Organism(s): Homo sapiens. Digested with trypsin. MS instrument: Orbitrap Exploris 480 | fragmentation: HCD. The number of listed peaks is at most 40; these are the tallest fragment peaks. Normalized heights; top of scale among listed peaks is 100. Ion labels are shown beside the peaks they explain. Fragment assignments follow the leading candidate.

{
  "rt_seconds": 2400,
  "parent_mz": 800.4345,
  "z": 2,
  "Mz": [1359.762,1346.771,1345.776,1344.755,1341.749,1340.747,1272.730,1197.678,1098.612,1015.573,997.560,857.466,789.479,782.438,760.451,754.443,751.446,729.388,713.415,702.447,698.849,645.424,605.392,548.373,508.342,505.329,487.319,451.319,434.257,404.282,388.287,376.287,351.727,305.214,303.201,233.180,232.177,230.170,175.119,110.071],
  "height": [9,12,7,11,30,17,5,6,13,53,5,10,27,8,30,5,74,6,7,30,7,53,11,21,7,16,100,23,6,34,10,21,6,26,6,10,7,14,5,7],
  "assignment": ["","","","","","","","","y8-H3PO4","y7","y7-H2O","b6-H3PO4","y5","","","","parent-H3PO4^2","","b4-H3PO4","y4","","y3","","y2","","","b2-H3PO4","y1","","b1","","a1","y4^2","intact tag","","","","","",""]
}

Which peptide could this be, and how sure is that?
(tmtpro)-VT(ph)PESGPPK(tmtpro), 99%